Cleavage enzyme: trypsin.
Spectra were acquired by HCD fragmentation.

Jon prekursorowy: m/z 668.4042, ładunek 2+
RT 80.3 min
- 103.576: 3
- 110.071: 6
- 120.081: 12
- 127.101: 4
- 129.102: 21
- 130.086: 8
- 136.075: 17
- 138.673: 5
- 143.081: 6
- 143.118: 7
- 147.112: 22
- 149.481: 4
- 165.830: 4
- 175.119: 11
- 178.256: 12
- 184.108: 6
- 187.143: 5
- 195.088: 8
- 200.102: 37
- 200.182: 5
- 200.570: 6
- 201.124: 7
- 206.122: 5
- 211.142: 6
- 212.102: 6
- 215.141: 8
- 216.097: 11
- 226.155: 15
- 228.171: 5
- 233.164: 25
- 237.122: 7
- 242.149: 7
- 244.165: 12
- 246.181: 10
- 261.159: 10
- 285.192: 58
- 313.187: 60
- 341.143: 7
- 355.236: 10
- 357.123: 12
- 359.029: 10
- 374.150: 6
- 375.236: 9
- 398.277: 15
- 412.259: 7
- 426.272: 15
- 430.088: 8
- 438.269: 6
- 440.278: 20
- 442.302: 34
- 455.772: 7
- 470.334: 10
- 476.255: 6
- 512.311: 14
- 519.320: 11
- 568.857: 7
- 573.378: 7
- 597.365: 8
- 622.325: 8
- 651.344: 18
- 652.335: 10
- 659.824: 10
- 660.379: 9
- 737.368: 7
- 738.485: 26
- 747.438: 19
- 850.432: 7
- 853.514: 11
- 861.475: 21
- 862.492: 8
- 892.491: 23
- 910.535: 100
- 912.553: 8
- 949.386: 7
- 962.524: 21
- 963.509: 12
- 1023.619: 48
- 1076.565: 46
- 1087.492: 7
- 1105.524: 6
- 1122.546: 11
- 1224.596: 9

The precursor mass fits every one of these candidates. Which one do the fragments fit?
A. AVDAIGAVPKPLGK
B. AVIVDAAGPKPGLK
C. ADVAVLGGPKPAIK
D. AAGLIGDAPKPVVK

Best fit: D
The b and y ion matches total 2 for A, 1 for B, 1 for C and 15 for D.

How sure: 99%
Fragment assignments:
910.535  y9
313.187  b4
285.192  a4
1023.619  y10
200.102  b3
442.302  y4
738.485  y7
147.112  y1
129.102  y1-H2O
651.344  b8-H2O
426.272  b5
398.277  a5
512.311  y10^2
853.514  y8
355.236  int(AGLI)
246.181  y2
130.086  y1-NH3
597.365  y12^2
341.143  int(GDAP)
455.772  y9^2
568.857  y11^2
242.149  int(AGL)
143.081  b2
228.171  y2-H2O